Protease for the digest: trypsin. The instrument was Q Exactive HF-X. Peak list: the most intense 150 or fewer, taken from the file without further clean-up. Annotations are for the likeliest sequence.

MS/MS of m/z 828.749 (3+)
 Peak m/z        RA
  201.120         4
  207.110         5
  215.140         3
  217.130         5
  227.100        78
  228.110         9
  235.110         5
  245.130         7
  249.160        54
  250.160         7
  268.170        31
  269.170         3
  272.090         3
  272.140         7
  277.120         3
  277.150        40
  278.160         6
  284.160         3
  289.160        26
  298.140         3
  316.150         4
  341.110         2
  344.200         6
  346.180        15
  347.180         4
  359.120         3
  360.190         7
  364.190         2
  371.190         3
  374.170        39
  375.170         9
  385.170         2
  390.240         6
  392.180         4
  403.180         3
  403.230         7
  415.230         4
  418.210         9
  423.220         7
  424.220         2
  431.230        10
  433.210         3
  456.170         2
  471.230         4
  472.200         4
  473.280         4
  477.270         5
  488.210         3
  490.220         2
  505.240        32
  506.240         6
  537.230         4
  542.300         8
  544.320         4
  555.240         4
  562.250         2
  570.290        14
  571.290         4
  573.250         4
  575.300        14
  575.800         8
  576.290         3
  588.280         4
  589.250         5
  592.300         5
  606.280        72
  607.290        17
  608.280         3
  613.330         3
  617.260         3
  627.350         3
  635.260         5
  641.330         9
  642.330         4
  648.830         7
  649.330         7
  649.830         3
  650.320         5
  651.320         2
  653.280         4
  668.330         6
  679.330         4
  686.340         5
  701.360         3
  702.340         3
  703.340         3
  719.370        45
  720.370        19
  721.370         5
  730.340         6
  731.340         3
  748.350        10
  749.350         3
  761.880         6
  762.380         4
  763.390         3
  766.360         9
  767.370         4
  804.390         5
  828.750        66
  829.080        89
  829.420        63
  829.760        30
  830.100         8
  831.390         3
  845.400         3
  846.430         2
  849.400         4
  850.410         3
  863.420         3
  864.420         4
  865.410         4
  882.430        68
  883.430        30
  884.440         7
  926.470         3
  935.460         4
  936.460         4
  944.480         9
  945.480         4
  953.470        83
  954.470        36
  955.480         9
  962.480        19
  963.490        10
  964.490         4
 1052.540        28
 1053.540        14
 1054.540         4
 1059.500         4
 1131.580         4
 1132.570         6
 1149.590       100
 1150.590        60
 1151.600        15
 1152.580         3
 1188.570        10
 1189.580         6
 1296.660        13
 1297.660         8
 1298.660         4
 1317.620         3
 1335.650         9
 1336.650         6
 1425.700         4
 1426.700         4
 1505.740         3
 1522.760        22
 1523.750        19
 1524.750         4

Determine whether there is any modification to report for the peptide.
No, nothing to report.

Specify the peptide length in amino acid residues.
Residues: 22.

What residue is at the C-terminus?
Arginine (R)

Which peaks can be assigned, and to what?
289.160 (y2 +NR) | 418.210 (y3 +E) | 505.240 (y4 +S) | 606.280 (y5 +T) | 719.370 (y6 +L) | 360.190 (y6 2+) | 882.430 (y7 +Y) | 953.470 (y8 +A) | 1052.540 (y9 +V) | 1149.590 (y10 +P) | 575.300 (y10 2+) | 1296.660 (y11 +F) | 648.830 (y11 2+) | 1425.700 (y12 +E) | 1522.760 (y13 +P) | 761.880 (y13 2+) | 277.150 (b2 +YI) | 390.240 (b3 +L) | 477.270 (b4 +S) | 592.300 (b5 +D) | 679.330 (b6 +S) | 766.360 (b7 +S) | 863.420 (b8 +P) | 962.480 (b9 +V) | 1188.570 (b11 +PE) | 1335.650 (b12 +F) | 272.140 (y2-NH3) | 488.210 (y4-NH3) | 588.280 (y5-H2O) | 589.250 (y5-NH3) | 701.360 (y6-H2O) | 702.340 (y6-NH3) | 864.420 (y7-H2O) | 865.410 (y7-NH3) | 433.210 (y7-NH3 2+) | 935.460 (y8-H2O) | 1131.580 (y10-H2O) | 1132.570 (y10-NH3) | 1505.740 (y13-NH3) | 1152.580 (y21-NH3 2+) | 748.350 (b7-H2O) | 845.400 (b8-H2O) | 944.480 (b9-H2O) | 1317.620 (b12-H2O) | 249.160 (a2) | 828.750 (p 3+) | 215.140 (internal LT) | 235.110 (internal AY) | 245.130 (internal FP) | 277.120 (internal EF) | 284.160 (internal SPV) | 298.140 (internal LSD-H2O) | 316.150 (internal LSD) | 344.200 (internal FPV) | 371.190 (internal SSPV) | 374.170 (internal PEF) | 403.180 (internal LSDS) | 431.230 (internal PVAY) | 570.290 (internal PVPEF) | 641.330 (internal PEFPVA) | 375.170 (internal PEF 13C) | 506.240 (y4 13C) | 571.290 (internal PVPEF 13C) | 575.800 (y10 2+ 13C) | 642.330 (internal PEFPVA 13C) | 649.330 (y11 2+ 13C) | 649.830 (y11 2+ 13C2) | 720.370 (y6 13C) | 721.370 (y6 13C2) | 749.350 (b7-H2O 13C) | 762.380 (y13 2+ 13C) | 767.370 (b7 13C) | 829.080 (p 3+ 13C) | 829.420 (p 3+ 13C2) | 829.760 (p 3+ 13C3) | 883.430 (y7 13C) | 884.440 (y7 13C2) | 936.460 (y8-H2O 13C) | 945.480 (b9-H2O 13C) | 954.470 (y8 13C) | 955.480 (y8 13C2) | 963.490 (b9 13C) | 964.490 (b9 13C2) | 1053.540 (y9 13C) | 1054.540 (y9 13C2) | 1150.590 (y10 13C) | 1151.600 (y10 13C2) | 1189.580 (b11 13C) | 1297.660 (y11 13C) | 1298.660 (y11 13C2) | 1336.650 (b12 13C) | 1426.700 (y12 13C)

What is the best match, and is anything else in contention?
  YILSDSSPVPEFPVAYLTSENR (confident, 99%)

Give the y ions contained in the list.
y2, y3, y4, y5, y6, y7, y8, y9, y10, y11, y12 and y13.